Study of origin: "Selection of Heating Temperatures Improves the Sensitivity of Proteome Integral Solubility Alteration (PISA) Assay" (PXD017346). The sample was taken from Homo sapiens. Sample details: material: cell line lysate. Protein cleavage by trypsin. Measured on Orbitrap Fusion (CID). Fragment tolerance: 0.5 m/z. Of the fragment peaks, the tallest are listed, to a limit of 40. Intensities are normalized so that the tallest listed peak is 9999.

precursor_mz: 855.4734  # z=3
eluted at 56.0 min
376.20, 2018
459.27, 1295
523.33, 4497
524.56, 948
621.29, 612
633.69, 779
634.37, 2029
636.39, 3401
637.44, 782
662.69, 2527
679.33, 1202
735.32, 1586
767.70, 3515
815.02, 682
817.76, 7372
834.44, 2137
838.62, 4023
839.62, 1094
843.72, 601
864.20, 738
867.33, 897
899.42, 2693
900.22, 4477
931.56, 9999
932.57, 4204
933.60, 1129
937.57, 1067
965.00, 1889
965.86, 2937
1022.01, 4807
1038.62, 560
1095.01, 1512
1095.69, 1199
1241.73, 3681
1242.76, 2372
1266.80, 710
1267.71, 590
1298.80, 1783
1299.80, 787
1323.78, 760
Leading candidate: (+229.16)-AGYITPVPGGVGPMTVAMLM(+15.99)K(+229.16) [0.99]
Modified residues: a TMT 6/10/11-plex tag on the N-terminus, oxidation on M20 and a TMT 6/10/11-plex tag on K21
Elemental formula: C110[13C]8H196N24[15N]2O30S3
Monoisotopic mass: 2563.3982 Da
Mass error: +0.1 ppm
Explained intensity: 80%
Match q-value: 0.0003
Protein match: Bifunctional methylenetetrahydrofolate dehydrogenase/cyclohydrolase, mitochondrial (MTHFD2, P13995)
Position in protein: 302-322
Residues whose order the peaks leave open: A1-I4, P8-V11, P13-M14
Peak assignments: 376.20 is y1, 523.33 is y2, 621.29 is b11^2, 634.37 is b4, 636.39 is y3, 637.44 is y3+i, 662.69 is y10^2, 735.32 is b5, 817.76 is y14^2, 838.62 is y5, 839.62 is y5+i, 864.20 is b16^2, 867.33 is y15^2, 899.42 is b17^2, 931.56 is b7, 932.57 is b7+i, 937.57 is y6, 965.00 is b18^2, 965.86 is y17^2, 1022.01 is b19^2, 1038.62 is y7, 1095.01 is b20^2 or y19-H2O^2, 1241.73 is b11, 1242.76 is b11+i, 1266.80 is y9, 1267.71 is y9+i, 1298.80 is b12, 1299.80 is b12+i, 1323.78 is y10